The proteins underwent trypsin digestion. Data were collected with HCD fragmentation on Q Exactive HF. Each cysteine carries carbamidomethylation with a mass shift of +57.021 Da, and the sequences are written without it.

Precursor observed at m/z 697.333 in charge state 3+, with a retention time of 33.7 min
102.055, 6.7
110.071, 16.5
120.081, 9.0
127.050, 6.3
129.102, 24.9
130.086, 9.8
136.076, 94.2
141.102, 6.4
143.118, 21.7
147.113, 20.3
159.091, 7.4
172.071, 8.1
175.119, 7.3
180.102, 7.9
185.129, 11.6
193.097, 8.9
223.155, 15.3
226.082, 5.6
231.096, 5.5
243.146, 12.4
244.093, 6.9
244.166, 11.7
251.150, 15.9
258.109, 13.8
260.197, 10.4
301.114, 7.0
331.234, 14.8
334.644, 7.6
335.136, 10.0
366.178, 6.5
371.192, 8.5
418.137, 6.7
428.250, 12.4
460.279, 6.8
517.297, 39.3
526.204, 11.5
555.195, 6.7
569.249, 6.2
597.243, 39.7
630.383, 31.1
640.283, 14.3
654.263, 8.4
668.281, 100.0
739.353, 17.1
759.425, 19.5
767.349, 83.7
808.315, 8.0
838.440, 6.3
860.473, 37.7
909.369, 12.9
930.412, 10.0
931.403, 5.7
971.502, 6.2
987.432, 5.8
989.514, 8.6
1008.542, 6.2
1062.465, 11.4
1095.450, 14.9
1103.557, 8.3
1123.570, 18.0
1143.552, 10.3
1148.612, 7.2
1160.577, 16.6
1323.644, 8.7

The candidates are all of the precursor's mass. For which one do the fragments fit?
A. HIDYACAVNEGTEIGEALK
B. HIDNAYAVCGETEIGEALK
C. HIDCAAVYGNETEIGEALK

Candidate C: HIDCAAVYGNETEIGEALK.

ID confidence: 99%
Peaks accounted for:
147.113	y1
260.197	y2
331.234	y3
460.279	y4
517.297	y5
630.383	y6
759.425	y7
860.473	y8
989.514	y9
1103.557	y10
1160.577	y11
1323.644	y12
251.150	b2
366.178	b3
526.204	b4
597.243	b5
668.281	b6
334.644	b6++
767.349	b7
930.412	b8
987.432	b9
129.102	y1-H2O
130.086	y1-NH3
971.502	y9-H2O
1143.552	y11-NH3
223.155	a2
569.249	a5
640.283	a6
739.353	a7
172.071	int(GN)
185.129	int(AL)
226.082	int(NE-H2O)
231.096	int(ET)
244.093	int(NE)
258.109	int(GEA)
301.114	int(GNE)
335.136	int(YGN)
371.192	int(IGEA)
418.137	int(DCAA)
102.055	imm. E
110.071	imm. H
136.076	imm. Y